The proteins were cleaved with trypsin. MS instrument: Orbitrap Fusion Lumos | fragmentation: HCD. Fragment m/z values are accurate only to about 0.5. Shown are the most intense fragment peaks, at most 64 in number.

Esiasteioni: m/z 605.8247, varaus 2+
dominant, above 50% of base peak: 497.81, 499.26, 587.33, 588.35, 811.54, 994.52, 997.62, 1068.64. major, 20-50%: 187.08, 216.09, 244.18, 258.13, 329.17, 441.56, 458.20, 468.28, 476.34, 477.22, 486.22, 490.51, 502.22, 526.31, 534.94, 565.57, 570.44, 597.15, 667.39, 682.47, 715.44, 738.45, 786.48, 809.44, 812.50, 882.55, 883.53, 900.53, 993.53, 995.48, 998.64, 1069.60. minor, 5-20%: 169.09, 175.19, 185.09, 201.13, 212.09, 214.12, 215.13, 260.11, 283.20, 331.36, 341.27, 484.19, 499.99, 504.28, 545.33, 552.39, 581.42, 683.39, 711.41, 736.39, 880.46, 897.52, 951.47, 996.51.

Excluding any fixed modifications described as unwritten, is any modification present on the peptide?
No modification to report.

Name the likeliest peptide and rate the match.
AAADAETLHALK, near certain

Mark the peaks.
b3 at 214.12; y2 at 260.11; b4 at 329.17; y3 at 331.36; y4 at 468.28; y9^2 at 499.26; y10^2 at 534.94; y11^2 at 570.44; y5 at 581.42; precursor-H2O^2 at 597.15; y6 at 682.47; y6 iso1 at 683.39; a8 at 715.44; y7 at 811.54; y7 iso1 at 812.50; b9 at 880.46; y8 at 882.55; y8 iso1 at 883.53; b10 at 951.47; y9 at 997.62; y9 iso1 at 998.64; y10 at 1068.64; y10 iso1 at 1069.60

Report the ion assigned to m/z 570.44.
Peak at m/z 570.44, assigned y11^2: the last 11 residues (AADAETLHALK), charge 2+.

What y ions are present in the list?
y2, y3, y4, y5, y6, y7, y8, y9, y10 and y11.